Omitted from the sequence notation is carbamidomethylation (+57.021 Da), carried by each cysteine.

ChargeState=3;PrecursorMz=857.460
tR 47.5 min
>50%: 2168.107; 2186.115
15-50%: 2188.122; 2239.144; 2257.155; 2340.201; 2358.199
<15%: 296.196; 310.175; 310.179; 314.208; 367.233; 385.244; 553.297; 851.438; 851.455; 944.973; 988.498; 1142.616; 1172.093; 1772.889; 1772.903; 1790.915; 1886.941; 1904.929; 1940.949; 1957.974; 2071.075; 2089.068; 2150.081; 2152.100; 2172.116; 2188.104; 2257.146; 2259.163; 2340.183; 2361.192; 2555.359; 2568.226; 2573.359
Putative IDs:
#1 LVTAPLANGTFNTQDLTLFKDYK (fairly confident)
Modifications: none | Chemical formula: C118H184N28O36 | Share of listed intensity explained: 73% | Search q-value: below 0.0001
Annotated peaks:
296.196  b3-H2O
310.175  y2
314.208  b3
367.233  b4-H2O
385.244  b4
553.297  y4
851.455  precursor-H2O+++
988.498  y17++
1142.616  y9
1772.889  y15-H2O
1790.915  y15
1886.941  y16-H2O
1904.929  y16
1957.974  y17-H2O
2071.075  y18-H2O
2089.068  y18
2168.107  y19-H2O
2186.115  y19
2239.144  y20-H2O
2257.146  y20
2340.183  y21-H2O
2358.199  y21

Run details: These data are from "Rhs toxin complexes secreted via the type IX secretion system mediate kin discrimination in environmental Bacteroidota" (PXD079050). The specimen is from Chryseobacterium nematophagum. Experimental condition: material: culture supernatant (secreted proteins); genotype: wild type; time: overnight culture; extract: TCA precipitation. The enzyme used for digestion was trypsin. Mass spectrometer: timsTOF HT.